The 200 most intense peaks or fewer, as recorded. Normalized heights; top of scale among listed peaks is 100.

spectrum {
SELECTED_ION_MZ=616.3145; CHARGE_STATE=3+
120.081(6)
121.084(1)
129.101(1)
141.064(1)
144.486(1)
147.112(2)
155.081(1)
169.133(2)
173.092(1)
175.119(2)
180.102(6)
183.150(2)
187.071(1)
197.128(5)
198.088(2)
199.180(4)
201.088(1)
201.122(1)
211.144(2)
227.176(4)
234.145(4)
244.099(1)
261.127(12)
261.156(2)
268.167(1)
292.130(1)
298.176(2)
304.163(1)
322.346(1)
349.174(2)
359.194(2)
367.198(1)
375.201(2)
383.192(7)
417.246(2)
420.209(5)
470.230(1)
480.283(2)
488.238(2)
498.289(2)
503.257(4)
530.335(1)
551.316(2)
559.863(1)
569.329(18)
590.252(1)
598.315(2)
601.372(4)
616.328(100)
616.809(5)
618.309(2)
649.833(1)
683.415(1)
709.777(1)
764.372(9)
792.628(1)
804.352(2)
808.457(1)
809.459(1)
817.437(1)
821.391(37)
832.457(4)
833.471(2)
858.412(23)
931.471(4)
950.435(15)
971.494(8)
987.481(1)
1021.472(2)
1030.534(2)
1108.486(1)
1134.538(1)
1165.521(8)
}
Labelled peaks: y(1) +R 175.119, y(2) +E 304.163, y(3) +A 375.201, y(4) +Q 503.257, y(6) +FN 764.372, y(7) +G 821.391, y(8) +E 950.435, y(9) +A 1021.472, y(11) +GS 1165.521, b(2) +PL 211.144, b(3) +S 298.176, b(5) +SI 498.289, b(6) +A 569.329, b(4)-H2O 367.198, b(5)-H2O 480.283, b(6)-H2O 551.316, b(9)-H2O 808.457, a(2) 183.150, int. AE-CO 173.092, int. EG 187.071, int. AE 201.088, int. LS 201.122, int. SSIA 359.194, Imm-F 120.081, Imm-F isotope 121.084
Peptide candidates:
1. PLSSIAIGSAEGFNQAER (99%)
Chemical formula: C79H127N23O28; Calculated monoisotopic mass: 1845.9221 Da; Matched intensity: 34%; Cleavages seen: 13 of 17; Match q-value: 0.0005; Residues the ladder does not order: P1-L2, S4-I5, G8-S9, F13-N14

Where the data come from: Species listed for the study: Spodoptera frugiperda and Trichoplusia ni. Recorded for this sample: strain: High Five; material: cells; extract: tryptic peptides, high pH reversed-phase prefractionated; method: MaxQuant Andromeda peak list, HCD FTMS. Cleavage enzyme: trypsin. Where isotope peaks gave a fragment's charge, it was converted to its singly charged m/z.